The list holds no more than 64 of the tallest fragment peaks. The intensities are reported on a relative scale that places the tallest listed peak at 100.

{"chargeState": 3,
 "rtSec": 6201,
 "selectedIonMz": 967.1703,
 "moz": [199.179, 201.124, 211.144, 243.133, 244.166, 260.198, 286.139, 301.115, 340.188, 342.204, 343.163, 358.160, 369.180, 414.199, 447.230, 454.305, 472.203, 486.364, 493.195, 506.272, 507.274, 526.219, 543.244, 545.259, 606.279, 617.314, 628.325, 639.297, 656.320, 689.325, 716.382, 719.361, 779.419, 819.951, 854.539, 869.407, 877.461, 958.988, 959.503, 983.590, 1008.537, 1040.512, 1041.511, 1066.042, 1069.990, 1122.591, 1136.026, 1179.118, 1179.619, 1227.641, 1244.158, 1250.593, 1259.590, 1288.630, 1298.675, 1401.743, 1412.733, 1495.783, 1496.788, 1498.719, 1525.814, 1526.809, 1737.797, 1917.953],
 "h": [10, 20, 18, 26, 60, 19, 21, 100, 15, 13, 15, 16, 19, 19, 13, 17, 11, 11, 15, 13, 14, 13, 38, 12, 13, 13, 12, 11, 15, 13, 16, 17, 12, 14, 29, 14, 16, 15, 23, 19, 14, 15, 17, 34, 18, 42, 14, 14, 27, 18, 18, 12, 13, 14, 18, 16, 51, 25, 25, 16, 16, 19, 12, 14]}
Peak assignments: y2 260.198; y4 486.364; y7 854.539; y8 983.590; y10 1227.641; y11 1298.675; y12 1412.733; y13 1525.814; y14²⁺ 819.951; y15²⁺ 877.461; y16²⁺ 958.988; y17²⁺ 1008.537; y18²⁺ 1066.042; y19²⁺ 1122.591; y20²⁺ 1179.118; b3 301.115; b4 414.199; b5 543.244; b6 656.320; b5-NH3 526.219; b6-NH3 639.297; a6 628.325; int(LE) 243.133; int(DLE) 358.160; int(NDLE) 472.203; y20²⁺ isotope 1179.619; y13 isotope 1526.809
Peptide: ANDLEILDVYDLINAEDEPRDILLK
Assignment confidence: 0.99
Molecular formula: C128H207N31O45 | Intensity explained: 50% | Protein: Pre-mRNA-splicing helicase BRR2, putative (PF3D7_0422500, Q8IFP1) | Residues: 2715-2739 | Precursor neutral mass: 2898.489 Da | Residues whose order the peaks leave open: A1-D3, E16-D17, P19-D21, L24-K25

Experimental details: Species of origin: Plasmodium falciparum 3D7. Experimental condition: strain: 3D7. Protein digestion was performed with trypsin. Spectra were acquired by HCD fragmentation; the instrument was Q Exactive HF-X.